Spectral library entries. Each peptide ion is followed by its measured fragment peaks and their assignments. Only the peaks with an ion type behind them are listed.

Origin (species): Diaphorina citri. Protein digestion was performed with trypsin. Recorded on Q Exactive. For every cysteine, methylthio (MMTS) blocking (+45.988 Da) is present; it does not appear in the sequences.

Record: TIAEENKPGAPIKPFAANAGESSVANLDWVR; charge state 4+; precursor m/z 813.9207
```text
226.118(12) <int. PGA>;
257.160(5) <y2-NH3>;
274.186(8) <y2>;
286.176(9) <b3>;
316.165(5) <int. PFA>;
343.161(5) <int. NLD>;
415.218(6) <b4>;
460.266(38) <y3>;
564.349(7) <int. PGAPIK>;
575.294(32) <y4>;
688.378(20) <y5>;
785.393(5) <y6-NH3>;
786.401(11) <b7>;
802.419(52) <y6>;
856.429(10) <y7-NH3>;
873.455(100) <y7>;
883.454(8) <b8>;
925.484(9) <b18++>;
972.522(23) <y8>;
989.514(6) <b20++>;
990.019(9) <b20++ isotope>;
990.516(16) <b20++ 2nd isotope>;
1007.507(7) <y19-H2O++>;
1011.516(11) <b10>;
1059.552(17) <y9>;
1089.047(5) <b22-NH3++>;
1132.063(8) <b23-H2O++>;
1132.573(20) <b23-NH3++>;
1146.582(17) <y10>;
1221.646(5) <b12>;
1332.655(5) <y12>;
1333.661(7) <y12 isotope>
```
Est. probability: 0.99

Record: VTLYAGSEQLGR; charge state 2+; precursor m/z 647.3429
```text
101.071(7) <imm(Q)>;
136.076(54) <imm(Y)>;
158.091(5) <y1-NH3>;
173.128(26) <a2>;
175.119(15) <y1>;
183.113(34) <b2-H2O>;
187.145(12) <int. TL-CO>;
201.123(26) <b2>;
207.113(10) <int. YA-CO>;
215.140(13) <int. TL>;
232.141(8) <y2>;
235.108(5) <int. YA>;
249.160(32) <int. LY-CO>;
277.154(12) <int. LY>;
296.196(57) <b3-H2O>;
378.203(7) <int. TLY>;
473.285(9) <y4>;
602.323(13) <y5>;
689.361(13) <y6>;
746.378(85) <y7>;
817.415(100) <y8>;
980.480(73) <y9>;
1093.560(28) <y10>
```
Est. probability: 0.99

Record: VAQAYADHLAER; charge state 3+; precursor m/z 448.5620
```text
101.071(19) <imm(Q)>;
102.055(15) <imm(E)>;
110.072(70) <imm(H)>;
136.076(100) <imm(Y)>;
143.118(60) <a2>;
171.113(24) <b2>;
175.119(30) <y1>;
313.176(9) <y5++>;
370.693(9) <y6++>;
375.198(15) <y3>;
406.209(15) <y7++>;
487.734(12) <y8++>;
488.282(16) <y4>;
523.260(17) <y9++>;
578.277(18) <y10-H2O++>;
578.773(25) <y10-NH3++>;
625.339(34) <y5>;
740.364(13) <y6>;
811.395(13) <y7>;
974.469(21) <y8>
```
Est. probability: 0.99